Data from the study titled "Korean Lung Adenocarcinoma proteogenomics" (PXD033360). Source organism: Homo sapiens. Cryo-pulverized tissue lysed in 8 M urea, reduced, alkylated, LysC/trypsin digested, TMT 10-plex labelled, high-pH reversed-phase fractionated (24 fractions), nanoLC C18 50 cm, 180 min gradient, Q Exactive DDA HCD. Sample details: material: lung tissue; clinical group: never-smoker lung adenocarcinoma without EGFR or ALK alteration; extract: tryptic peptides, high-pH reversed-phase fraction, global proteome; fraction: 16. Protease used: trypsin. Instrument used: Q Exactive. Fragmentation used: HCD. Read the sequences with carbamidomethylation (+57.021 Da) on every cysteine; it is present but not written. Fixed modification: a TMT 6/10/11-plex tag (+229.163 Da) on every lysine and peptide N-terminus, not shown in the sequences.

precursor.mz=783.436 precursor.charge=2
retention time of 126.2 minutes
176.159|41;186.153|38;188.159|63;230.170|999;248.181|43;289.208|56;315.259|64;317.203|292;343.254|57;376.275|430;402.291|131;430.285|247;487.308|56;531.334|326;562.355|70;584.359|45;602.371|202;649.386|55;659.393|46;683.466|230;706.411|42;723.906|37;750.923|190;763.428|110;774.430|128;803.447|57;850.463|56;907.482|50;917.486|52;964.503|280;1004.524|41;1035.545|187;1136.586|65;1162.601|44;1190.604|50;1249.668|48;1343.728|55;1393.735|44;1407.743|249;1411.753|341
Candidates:
1. SLTAGGSGGSWK [99%]
Molecular formula: C63[13C]8H114N16[15N]2O21 | Theoretical neutral mass: 1564.8615 Da | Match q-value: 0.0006 | Protein match: Acylamino-acid-releasing enzyme (APEH, P13798) | Location: 400-411 | Organism: Homo sapiens | Measured neutral mass: 1564.857 Da | Cleavage: one end was not made by the enzyme
Interpreted peaks:
176.159|41 = ?;186.153|38 = ?;188.159|63 = ?;230.170|999 = cleaved tag;248.181|43 = ?;289.208|56 = a(1);315.259|64 = ?;317.203|292 = b(1);343.254|57 = ?;376.275|430 = y(1);402.291|131 = a(2);430.285|247 = b(2);487.308|56 = ?;531.334|326 = b(3);562.355|70 = y(2);584.359|45 = b(4)-H2O;602.371|202 = b(4);649.386|55 = y(3);659.393|46 = b(5);683.466|230 = ?;706.411|42 = y(4);723.906|37 = ?;750.923|190 = ?;763.428|110 = y(5);774.430|128 = precursor-H2O²⁺;803.447|57 = b(7);850.463|56 = y(6);907.482|50 = y(7);917.486|52 = b(9);964.503|280 = y(8);1004.524|41 = b(10);1035.545|187 = y(9);1136.586|65 = y(10);1162.601|44 = a(11);1190.604|50 = b(11);1249.668|48 = y(11);1343.728|55 = ?;1393.735|44 = ?;1407.743|249 = ?;1411.753|341 = ?